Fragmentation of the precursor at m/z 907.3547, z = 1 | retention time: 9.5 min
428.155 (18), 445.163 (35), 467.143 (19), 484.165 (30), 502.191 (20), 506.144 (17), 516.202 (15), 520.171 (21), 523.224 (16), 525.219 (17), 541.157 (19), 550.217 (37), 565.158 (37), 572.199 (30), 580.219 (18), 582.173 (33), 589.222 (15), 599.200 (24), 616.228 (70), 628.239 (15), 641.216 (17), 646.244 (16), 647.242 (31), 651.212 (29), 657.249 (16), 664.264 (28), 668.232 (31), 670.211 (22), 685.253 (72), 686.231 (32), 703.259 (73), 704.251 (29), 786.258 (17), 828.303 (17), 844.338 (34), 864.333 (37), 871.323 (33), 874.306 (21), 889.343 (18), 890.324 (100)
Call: NENSGNSW (0.99)
PTMs: none
Molecular formula: C36H50N12O16
Calculated monoisotopic mass: 906.3468 Da
Error: +0.7 ppm
Bonds covered: 6 of 7
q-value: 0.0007
Protein: Protein SCAF11 (SCAF11, Q99590)
Observed mass: 906.347 Da
Order not fixed by the main ion series: N1-E2
Peak annotations: 445.163 (b4), 502.191 (b5), 550.217 (y5), 599.200 (b6-NH3), 616.228 (b6), 647.242 (y6-NH3), 664.264 (y6), 685.253 (b7-H2O), 686.231 (b7-NH3), 703.259 (b7), 704.251 (b7 13C), 889.343 (precursor-H2O), 890.324 (precursor-NH3)

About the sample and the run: Sample species: Homo sapiens. Sample conditions: material: pleural effusion cells; clinical group: epithelioid malignant pleural mesothelioma; extract: HLA class I peptides (W6/32 immunoprecipitation). Protease digestion: not performed. The measurements were made on Bruker Daltonics timsTOF series.